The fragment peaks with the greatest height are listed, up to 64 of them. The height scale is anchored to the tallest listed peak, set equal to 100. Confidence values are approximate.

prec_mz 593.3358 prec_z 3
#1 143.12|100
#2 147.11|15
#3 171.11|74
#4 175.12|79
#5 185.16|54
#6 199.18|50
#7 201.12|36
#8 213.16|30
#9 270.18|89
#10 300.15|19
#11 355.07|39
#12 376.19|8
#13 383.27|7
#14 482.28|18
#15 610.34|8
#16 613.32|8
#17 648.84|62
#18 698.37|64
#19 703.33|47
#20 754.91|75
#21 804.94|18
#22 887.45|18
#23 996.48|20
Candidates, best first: {"GIVLVATKDEAAQAVHR": "99%"}
Mass error: +0.5 ppm
Explained intensity: 73%
Bonds covered: 9 of 16
Measured neutral mass: 1776.986 Da
Peptide ends: one end was not made by the enzyme
Fragment assignments:
m/z 143.12: a2
m/z 171.11: b2
m/z 175.12: y1
m/z 185.16: int(IV-CO)
m/z 213.16: int(IV)
m/z 270.18: b3
m/z 383.27: b4
m/z 482.28: y4
m/z 610.34: y5
m/z 613.32: y11^2
m/z 648.84: y12^2
m/z 698.37: y13^2
m/z 754.91: y14^2
m/z 996.48: y9

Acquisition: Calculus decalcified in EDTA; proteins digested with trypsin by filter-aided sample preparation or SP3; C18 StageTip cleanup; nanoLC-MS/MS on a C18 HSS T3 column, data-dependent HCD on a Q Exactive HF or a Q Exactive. The digest was prepared with trypsin. Note that the instrument was Q Exactive HF.